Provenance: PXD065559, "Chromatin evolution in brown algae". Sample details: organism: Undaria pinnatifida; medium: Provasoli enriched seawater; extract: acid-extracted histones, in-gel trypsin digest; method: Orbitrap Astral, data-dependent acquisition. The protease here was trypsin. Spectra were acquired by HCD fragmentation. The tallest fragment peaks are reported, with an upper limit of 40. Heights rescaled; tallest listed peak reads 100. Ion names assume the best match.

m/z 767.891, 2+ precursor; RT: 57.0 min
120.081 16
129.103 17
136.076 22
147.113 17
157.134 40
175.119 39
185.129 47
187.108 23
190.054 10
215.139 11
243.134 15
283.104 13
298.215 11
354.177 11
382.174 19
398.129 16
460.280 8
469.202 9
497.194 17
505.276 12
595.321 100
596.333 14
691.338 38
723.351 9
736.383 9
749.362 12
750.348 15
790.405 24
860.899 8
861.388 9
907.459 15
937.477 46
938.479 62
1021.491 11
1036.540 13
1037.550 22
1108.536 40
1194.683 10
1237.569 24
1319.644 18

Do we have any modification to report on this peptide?
No.

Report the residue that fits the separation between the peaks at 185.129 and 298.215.
Delta = 113.086; match: leucine or isoleucine (L/I) (residue mass 113.084).

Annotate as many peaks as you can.
imm(F) (120.081), y1-H2O (129.103), y1 (147.113), a2 (157.134), b2 (185.129), b3 (298.215), y4 (460.280), y6 (736.383), y8 (907.459), y9 (1021.491), y10 (1108.536), y11 (1237.569)

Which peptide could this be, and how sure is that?
ALLESNGNFEEAIK [99%]